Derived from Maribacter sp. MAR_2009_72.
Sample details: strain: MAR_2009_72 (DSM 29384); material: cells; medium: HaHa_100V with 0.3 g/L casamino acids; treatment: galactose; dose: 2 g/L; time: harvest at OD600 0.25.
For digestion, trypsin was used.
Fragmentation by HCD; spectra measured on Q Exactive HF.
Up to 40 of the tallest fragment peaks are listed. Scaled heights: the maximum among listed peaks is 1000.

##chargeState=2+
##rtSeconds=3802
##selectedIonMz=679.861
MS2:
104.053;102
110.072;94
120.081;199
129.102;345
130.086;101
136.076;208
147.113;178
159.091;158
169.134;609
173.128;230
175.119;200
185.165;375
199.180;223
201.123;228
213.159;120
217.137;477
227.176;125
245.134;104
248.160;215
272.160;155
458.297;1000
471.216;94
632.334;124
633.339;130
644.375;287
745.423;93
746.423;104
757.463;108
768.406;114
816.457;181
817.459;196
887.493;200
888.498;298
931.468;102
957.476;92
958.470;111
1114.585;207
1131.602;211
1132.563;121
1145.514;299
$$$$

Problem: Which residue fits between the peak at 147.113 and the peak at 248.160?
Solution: Here the gap is 101.047, a match for threonine (T) with its residue mass of 101.048.

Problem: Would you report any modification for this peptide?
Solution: No, none.

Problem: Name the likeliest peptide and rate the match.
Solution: LMDNQLWPLTK (prob. 99%)

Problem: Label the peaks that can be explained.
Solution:
104.053	Imm-M
129.102	y1-H2O
130.086	y1-NH3
147.113	y1
159.091	Imm-W
217.137	a2
245.134	b2
248.160	y2
458.297	y4
471.216	int(DNQL)
644.375	y5
757.463	y6
1114.585	y9

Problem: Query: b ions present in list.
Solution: b2.

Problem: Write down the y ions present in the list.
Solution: y1, y2, y4, y5, y6 and y9.